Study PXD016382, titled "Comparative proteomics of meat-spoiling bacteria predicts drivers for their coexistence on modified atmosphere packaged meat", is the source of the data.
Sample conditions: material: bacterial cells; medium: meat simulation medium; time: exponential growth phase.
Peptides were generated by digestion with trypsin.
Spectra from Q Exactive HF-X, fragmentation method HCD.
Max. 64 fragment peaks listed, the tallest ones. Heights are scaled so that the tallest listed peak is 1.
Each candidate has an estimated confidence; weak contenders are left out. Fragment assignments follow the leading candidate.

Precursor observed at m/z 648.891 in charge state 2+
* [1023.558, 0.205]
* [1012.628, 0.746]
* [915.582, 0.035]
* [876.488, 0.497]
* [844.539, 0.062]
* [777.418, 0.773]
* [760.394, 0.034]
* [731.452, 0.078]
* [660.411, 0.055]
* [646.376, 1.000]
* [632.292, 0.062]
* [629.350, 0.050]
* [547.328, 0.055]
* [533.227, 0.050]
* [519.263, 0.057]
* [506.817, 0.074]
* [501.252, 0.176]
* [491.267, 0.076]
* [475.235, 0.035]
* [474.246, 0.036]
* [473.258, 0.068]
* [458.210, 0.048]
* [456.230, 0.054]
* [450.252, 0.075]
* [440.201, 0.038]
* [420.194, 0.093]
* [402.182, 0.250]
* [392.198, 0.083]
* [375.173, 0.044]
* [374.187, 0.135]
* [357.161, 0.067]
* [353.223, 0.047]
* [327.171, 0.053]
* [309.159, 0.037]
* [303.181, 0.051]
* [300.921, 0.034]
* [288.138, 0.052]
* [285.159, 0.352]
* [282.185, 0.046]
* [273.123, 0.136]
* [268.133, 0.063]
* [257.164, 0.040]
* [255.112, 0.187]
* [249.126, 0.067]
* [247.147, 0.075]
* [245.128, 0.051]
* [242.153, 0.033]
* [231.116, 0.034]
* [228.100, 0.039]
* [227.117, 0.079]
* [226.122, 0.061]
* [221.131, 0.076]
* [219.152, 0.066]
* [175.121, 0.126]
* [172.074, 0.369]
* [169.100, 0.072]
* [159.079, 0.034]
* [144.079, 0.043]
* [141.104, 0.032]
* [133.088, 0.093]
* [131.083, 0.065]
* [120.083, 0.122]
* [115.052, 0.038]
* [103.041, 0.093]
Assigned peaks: 175.12 -> y1, 547.33 -> y5, 660.41 -> y6, 731.45 -> y7, 844.54 -> y8, 915.58 -> y9, 1012.63 -> y10, 506.82 -> y10(2+), 172.07 -> b2, 285.16 -> b3, 268.13 -> b3-NH3, 144.08 -> a2, 257.16 -> a3, 282.19 -> int IPA, 353.22 -> int PALA
Best hit: NGIPALAITVATR, probability 90%
Elemental formula: C57H101N17O17
Explained intensity: 28%
Cleavages seen: 8 of 12
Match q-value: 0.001
Further peaks fit a co-eluting peptide: GGGTFVMPVFQR (2+, m/z 648.34): 115.05 -> b2, 273.12 -> b4, 303.18 -> y2, 420.19 -> b5, 450.25 -> y3, 519.26 -> b6, 646.38 -> y5, 777.42 -> y6, 876.49 -> y7, 1023.56 -> y8